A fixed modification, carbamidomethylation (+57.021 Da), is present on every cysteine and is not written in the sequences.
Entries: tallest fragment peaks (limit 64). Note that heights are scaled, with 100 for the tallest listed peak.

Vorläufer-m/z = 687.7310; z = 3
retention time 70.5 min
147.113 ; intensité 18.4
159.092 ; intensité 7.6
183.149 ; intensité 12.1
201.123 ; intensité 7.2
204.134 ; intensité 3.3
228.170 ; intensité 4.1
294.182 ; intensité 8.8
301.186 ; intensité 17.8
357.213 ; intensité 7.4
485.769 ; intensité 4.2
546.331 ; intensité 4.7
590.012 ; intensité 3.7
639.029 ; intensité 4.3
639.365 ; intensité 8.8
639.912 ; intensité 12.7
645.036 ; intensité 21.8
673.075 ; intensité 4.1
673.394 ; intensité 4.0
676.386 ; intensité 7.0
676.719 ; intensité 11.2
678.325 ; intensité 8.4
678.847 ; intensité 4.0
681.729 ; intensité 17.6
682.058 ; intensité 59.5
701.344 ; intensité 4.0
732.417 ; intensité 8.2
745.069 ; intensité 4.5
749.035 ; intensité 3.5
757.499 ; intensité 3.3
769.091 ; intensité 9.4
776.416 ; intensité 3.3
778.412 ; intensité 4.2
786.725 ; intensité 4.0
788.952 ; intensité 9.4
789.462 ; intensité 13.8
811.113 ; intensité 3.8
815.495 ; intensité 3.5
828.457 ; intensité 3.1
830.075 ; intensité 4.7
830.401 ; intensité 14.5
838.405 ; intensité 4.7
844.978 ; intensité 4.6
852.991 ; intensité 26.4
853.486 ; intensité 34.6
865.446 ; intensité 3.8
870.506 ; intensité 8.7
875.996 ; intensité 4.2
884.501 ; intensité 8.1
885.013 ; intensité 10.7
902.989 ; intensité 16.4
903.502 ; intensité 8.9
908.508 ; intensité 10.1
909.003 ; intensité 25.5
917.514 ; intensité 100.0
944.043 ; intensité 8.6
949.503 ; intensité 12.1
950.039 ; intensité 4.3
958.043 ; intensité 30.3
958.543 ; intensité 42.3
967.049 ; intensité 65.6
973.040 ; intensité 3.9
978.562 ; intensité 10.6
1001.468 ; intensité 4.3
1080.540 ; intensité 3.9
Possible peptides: {"KVEQLSRELSTLRNLFK": 0.99}
Mods: none; Monoisotopic mass: 2060.1742 Da; Mass error: -1.5 ppm; Bonds covered: 10 of 16; Protein's organism: Homo sapiens; Observed mass: 2060.171 Da; Residues whose order the peaks leave open: S6-E8, S10-N14
Fragment annotation: y1 +K (147.113); y2 +F (294.182); y3^2 +L (204.134); y8 (978.562); y9^2 +L (546.331); y12^2 +SRE (732.417); y13^2 +L (788.952); y14^2 +Q (852.991); y15^2 +E (917.514); y16^2 +V (967.049); y16^3 (645.036); b2 +KV (228.170); b3 +E (357.213); b8^2 (485.769); b15^2 (884.501); b16^2 +F (958.043); y15-18^2 (908.508); y15-17^2 (909.003); y16-17^2 (958.543); b15-17^2 (875.996); precursor-18^3 (681.729); precursor-17^3 (682.058); internal LS (201.123); y14^2 13C (853.486)

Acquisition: The biological source of the sample is Homo sapiens. Peptides were produced with trypsin as the protease. Fragmented using HCD.